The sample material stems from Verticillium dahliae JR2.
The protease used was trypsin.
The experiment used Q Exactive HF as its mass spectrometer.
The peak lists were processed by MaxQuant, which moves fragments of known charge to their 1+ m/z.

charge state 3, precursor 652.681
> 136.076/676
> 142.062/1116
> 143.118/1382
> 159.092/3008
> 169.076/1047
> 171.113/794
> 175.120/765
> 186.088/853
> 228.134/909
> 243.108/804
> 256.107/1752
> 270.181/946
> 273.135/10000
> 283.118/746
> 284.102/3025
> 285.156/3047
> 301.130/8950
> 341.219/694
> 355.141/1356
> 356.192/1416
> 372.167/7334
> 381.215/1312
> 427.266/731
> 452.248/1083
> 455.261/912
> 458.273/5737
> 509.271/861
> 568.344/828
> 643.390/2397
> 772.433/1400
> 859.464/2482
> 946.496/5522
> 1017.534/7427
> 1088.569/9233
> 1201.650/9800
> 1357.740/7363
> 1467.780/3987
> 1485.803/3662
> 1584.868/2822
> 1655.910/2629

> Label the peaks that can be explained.
y1 +R: 175.120
y4 +PVS: 458.273
y6 +GK: 643.390
y7 +E: 772.433
y8 +S: 859.464
y9 +S: 946.496
y10 +A: 1017.534
y10++: 509.271
y11 +A: 1088.569
y12 +L: 1201.650
y14 +GV: 1357.740
y15 +Q: 1485.803
y16 +V: 1584.868
y17 +A: 1655.910
b2 +NW: 301.130
b3 +A: 372.167
y15-H2O: 1467.780
b2-H2O: 283.118
b2-NH3: 284.102
b3-NH3: 355.141
a2: 273.135
int(AV-CO): 143.118
int(AV): 171.113
int(QG): 186.088
int(VQ): 228.134
int(GVL): 270.181
int(VQG): 285.156
int(GVLA): 341.219
int(AVQG): 356.192
immonium W: 159.092

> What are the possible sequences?
NWAVQGVLAASSEGKPVSR
Confidence in the match: very strong

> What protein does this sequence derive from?
Aspartate--tRNA ligase, cytoplasmic (BJF96_g3800, A0A2J8C7E0), residues 133 to 151.

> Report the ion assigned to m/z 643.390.
That peak, m/z 643.390, is y6: the last 6 residues (GKPVSR), charge 1+.

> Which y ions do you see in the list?
y1, y4, y6, y7, y8, y9, y10, y11, y12, y14, y15, y16 and y17.

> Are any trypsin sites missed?
Missed sites: 0.